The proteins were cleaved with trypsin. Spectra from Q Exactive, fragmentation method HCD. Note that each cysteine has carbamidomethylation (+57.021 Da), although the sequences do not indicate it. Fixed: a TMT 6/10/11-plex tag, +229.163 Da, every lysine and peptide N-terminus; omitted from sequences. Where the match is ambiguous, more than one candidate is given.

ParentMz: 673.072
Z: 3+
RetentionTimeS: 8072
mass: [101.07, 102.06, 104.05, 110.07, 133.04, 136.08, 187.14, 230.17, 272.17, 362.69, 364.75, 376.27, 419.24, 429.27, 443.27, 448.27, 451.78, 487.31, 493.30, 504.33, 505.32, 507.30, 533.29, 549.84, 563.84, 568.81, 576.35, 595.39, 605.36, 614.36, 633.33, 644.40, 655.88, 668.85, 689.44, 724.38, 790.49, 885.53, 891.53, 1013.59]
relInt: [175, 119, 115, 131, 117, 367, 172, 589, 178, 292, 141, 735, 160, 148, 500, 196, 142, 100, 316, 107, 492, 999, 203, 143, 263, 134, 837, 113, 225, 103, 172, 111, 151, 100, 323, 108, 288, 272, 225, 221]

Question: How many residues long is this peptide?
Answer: Peptide length = 14 residues.

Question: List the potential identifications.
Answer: RGLSIEQLTTLAEK
How sure: firm

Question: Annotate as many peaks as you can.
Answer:
m/z 376.27: y1
m/z 505.32: y2
m/z 576.35: y3
m/z 689.44: y4
m/z 790.49: y5
m/z 891.53: y6
m/z 885.53: b6
m/z 443.27: b6(2+)
m/z 1013.59: b7
m/z 507.30: b7(2+)
m/z 563.84: b8(2+)
m/z 614.36: b9(2+)
m/z 487.31: y2-H2O
m/z 605.36: b9-H2O(2+)
m/z 655.88: b10-H2O(2+)
m/z 429.27: int LTTL
m/z 101.07: imm(Q)
m/z 102.06: imm(E)
m/z 230.17: cleaved tag

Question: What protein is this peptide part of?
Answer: Signal transducer and activator of transcription 3 (Stat3, P42227), residues 518 to 531.

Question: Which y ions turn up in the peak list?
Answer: y1, y2, y3, y4, y5 and y6.